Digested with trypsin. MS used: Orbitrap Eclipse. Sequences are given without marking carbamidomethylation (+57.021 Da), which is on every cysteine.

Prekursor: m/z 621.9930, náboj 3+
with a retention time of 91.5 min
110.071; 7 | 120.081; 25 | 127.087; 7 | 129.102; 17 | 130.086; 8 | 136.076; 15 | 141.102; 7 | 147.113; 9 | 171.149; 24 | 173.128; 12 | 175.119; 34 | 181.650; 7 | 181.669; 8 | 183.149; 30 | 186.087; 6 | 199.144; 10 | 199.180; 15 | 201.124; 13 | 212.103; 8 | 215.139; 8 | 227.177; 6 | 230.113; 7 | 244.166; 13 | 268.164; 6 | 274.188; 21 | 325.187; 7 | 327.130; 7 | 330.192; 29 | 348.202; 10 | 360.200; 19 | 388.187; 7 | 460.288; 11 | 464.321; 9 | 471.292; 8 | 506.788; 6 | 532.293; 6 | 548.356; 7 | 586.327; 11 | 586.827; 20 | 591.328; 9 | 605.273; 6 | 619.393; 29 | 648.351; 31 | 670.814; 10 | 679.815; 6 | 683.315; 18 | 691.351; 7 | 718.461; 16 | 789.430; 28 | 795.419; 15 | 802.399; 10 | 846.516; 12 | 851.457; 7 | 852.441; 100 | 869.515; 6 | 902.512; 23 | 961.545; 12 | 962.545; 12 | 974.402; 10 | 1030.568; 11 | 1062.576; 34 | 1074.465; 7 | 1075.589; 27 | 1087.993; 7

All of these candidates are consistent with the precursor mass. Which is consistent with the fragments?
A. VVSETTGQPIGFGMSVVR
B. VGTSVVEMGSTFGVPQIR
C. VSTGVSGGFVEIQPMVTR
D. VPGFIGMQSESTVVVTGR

A fits best.

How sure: firm, 99%
Assigned peaks:
120.081,imm F
171.149,a2+
175.119,y1+
199.144,b2+
268.164,b3-H2O+
274.188,y2+
460.288,y4+
591.328,y5+
648.351,y6+
795.419,y7+
802.399,b8+
852.441,y8+
1062.576,y10+